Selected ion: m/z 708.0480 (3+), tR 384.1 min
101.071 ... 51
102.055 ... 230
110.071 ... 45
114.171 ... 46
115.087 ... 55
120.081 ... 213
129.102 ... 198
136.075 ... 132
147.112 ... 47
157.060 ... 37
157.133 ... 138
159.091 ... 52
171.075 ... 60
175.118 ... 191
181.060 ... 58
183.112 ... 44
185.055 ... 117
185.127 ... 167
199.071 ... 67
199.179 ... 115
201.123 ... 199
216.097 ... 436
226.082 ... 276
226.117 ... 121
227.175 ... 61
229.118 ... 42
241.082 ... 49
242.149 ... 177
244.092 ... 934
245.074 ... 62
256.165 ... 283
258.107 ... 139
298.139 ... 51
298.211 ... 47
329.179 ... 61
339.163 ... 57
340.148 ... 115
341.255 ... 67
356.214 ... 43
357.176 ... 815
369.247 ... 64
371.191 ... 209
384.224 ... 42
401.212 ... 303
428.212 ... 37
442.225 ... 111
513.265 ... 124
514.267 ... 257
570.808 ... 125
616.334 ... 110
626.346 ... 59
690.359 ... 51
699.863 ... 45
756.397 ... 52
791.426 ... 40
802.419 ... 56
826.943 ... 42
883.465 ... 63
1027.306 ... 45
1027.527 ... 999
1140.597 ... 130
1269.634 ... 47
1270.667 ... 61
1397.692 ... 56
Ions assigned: 175.118 = y_1 +R | 401.212 = y_3 +PE | 616.334 = y_5 +SK | 802.419 = y_6 +W | 1027.527 = y_8 +PQ | 514.267 = y_8^2+ | 1140.597 = y_9 +L | 570.808 = y_9^2+ | 1269.634 = y_10 +E | 1397.692 = y_11 +Q | 791.426 = y_13^2+ +AI | 826.943 = y_14^2+ +A | 244.092 = b_2 +NE | 357.176 = b_3 +L | 690.359 = y_11-18^2+ | 226.082 = b_2-18 | 339.163 = b_3-18 | 340.148 = b_3-17 | 216.097 = a_2 | 329.179 = a_3 | 157.133 = internal IA-28 | 185.127 = internal IA | 199.179 = internal LI-28 | 226.117 = internal PQ | 227.175 = internal LI | 242.149 = internal IQ | 256.165 = internal IAA | 258.107 = internal QE | 298.211 = internal LIA | 356.214 = internal ELI | 369.247 = internal LIAA | 371.191 = internal IQE | 384.224 = internal AAIQ | 442.225 = internal AIQE | 101.071 = Q immonium | 102.055 = E immonium | 159.091 = W immonium
Leading candidate: NELIAAIQELPQWSKPER (near certain, 99%)
PTMs: none
Molecular formula: C95H152N26O29
Explained intensity: 78%
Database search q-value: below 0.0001
Protein match: Aldehyde dehydrogenase (TRIADDRAFT_59449, B3S5R6)
Location: 101-118
Measured neutral mass: 2121.122 Da
Order not shown by the fragments: N1-E2, A6-I7, P11-Q12, S14-K15, P16-E17

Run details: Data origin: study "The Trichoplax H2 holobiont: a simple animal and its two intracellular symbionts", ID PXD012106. The sample under study is from Trichoplax sp. H2. Peptides were produced with trypsin as the protease. The peptide ions were fragmented by HCD; the mass spectrometer was Q Exactive.